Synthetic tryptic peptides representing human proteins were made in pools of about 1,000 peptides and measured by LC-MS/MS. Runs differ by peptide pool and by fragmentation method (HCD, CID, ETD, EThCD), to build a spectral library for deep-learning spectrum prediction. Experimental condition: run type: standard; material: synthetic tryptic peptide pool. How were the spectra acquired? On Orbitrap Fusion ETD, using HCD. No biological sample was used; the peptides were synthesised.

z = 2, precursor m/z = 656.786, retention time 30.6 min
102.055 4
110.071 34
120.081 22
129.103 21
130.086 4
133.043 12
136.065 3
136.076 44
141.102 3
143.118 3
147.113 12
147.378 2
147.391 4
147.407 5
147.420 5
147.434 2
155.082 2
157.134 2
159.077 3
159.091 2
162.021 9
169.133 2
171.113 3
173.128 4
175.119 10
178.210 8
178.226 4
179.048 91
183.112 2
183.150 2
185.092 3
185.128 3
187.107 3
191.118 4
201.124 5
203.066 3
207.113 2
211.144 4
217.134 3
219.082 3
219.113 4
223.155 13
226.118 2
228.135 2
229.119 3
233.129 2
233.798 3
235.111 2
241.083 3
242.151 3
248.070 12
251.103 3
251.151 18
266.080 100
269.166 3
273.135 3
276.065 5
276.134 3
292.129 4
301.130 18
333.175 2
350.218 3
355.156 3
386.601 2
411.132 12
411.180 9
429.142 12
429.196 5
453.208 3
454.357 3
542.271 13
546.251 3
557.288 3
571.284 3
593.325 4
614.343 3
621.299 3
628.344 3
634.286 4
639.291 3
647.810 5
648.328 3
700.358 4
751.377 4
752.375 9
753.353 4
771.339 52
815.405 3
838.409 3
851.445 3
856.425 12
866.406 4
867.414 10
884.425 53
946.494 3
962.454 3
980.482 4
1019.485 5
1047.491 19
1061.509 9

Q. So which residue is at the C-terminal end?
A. Cysteine, symbol C.

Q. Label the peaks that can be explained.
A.
ion	m/z
y(1) +C[Carbamidomethyl]	179.048
y(2) +S	266.080
y(3) +Y	429.142
b(2) +HY	301.130
b(3) +Q	429.196
b(4) +I	542.271
b(6) +ND	771.339
b(7) +I	884.425
b(8) +Y	1047.491
y(2)-H2O	248.070
y(3)-H2O	411.132
b(3)-H2O	411.180
b(5)-NH3	639.291
b(7)-H2O	866.406
a(2)	273.135
a(7)	856.425
a(8)	1019.485
internal DI-CO	201.124
internal IN	228.135
internal DI	229.119
internal QI	242.151
internal YS	251.103
internal YQ	292.129
Imm-H	110.071
Imm-C(cam)	133.043
Imm-Y	136.076

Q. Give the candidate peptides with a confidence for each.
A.
  HYQINDIYSC[Carbamidomethyl]: almost certain, 99%